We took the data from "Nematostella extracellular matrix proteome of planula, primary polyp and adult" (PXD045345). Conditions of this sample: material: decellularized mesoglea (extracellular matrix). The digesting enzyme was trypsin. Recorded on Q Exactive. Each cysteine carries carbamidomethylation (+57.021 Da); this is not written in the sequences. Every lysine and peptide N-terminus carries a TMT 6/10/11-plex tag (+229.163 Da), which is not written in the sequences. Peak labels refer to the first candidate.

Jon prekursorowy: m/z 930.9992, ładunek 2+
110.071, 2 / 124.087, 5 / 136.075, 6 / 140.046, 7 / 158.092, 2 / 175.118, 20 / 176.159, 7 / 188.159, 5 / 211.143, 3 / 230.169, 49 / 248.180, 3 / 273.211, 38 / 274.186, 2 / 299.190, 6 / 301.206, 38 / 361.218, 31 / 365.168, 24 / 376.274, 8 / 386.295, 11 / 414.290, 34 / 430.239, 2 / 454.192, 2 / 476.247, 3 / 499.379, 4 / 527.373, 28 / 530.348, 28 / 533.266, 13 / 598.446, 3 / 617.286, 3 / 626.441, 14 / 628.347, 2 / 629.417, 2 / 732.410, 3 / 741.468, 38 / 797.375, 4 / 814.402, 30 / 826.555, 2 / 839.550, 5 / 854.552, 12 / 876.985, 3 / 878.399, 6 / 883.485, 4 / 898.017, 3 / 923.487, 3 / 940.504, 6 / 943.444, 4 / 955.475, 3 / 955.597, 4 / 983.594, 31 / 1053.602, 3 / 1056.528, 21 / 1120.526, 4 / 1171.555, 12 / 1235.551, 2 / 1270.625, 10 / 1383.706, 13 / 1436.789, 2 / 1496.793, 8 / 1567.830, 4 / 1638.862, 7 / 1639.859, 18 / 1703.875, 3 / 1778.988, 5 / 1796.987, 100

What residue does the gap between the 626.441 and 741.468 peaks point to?
The match is aspartate (D): gap 115.027, residue mass 115.027.

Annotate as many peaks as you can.
cleaved tag: 230.169
a1: 273.211
b1: 301.206
b5: 741.468
b2: 414.290
y3: 361.218
b7: 983.594
y8-CH4SO: 814.402
b3: 527.373
y10-CH4SO: 1056.528
y1: 175.118
b4: 626.441
y13-CH4SO: 1383.706
b6: 854.552
y11-CH4SO: 1171.555
a2: 386.295
y12-CH4SO: 1270.625
y14-CH4SO: 1496.793
y8: 878.399
a3: 499.379
y9-CH4SO: 943.444
y10: 1120.526
a7: 955.597
y4: 476.247
a4: 598.446
y11: 1235.551
y1-NH3: 158.092
a6: 826.555
y2: 274.186

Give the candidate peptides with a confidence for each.
  AILVDLEPGTM(ox)DSVR 98%

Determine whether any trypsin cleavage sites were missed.
Missed cleavages: none.

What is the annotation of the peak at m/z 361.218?
The signal at m/z 361.218 is annotated y3: the last 3 residues (SVR), charge 1+.

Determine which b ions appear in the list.
b1, b2, b3, b4, b5, b6 and b7.